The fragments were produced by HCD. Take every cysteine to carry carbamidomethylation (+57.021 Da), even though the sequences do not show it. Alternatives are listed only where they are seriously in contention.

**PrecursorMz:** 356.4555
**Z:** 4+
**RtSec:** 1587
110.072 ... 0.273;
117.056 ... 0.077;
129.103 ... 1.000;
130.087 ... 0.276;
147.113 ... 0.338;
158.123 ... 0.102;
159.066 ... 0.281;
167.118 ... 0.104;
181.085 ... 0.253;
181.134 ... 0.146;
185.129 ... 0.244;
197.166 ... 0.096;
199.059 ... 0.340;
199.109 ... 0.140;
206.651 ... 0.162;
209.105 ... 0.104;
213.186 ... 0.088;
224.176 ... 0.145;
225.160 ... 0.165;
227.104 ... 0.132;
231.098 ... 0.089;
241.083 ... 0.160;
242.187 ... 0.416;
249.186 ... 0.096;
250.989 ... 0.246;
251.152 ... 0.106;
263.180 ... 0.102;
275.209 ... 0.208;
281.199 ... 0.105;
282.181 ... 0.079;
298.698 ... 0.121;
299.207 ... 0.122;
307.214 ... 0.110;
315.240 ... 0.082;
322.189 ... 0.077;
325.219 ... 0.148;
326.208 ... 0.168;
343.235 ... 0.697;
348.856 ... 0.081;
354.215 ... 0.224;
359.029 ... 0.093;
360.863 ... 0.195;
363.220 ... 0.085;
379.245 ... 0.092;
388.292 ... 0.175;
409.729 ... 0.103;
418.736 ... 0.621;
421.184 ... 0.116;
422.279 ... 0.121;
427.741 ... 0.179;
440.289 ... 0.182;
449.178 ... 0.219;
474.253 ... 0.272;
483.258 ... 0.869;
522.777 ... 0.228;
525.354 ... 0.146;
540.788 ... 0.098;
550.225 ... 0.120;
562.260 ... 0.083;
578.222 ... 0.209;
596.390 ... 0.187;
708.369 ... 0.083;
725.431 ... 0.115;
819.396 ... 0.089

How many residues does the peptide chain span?
12 residues.

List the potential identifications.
{"KLTPEEEAHLKK": "firm"}

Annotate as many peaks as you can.
110.072 (immonium H); 129.103 (y1-18); 130.087 (y1-17); 147.113 (y1); 199.109 (int TP); 209.105 (int AH); 224.176 (b2-18); 225.160 (b2-17); 227.104 (int PE); 242.187 (b2); 251.152 (int HL); 263.180 (y4^2+); 275.209 (y2); 298.698 (y5^2+); 315.240 (a3); 322.189 (int AHL); 326.208 (b3-17); 343.235 (b3); 354.215 (y6-18^2+); 360.863 (y9^3+); 363.220 (y6^2+); 379.245 (int HLK); 388.292 (y3); 418.736 (y7-18^2+); 422.279 (b4-18); 427.741 (y7^2+); 440.289 (b4); 483.258 (y8-18^2+); 525.354 (y4); 540.788 (y9^2+); 596.390 (y5); 725.431 (y6)

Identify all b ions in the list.
b2, b3 and b4.

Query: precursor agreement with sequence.
Calc. m/z 356.4542, error +3.6 ppm.

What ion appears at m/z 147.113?
That peak, m/z 147.113, is y1: the last residue (K), charge 1+.

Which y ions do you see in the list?
y1, y2, y3, y4, y5, y6, y7 and y9.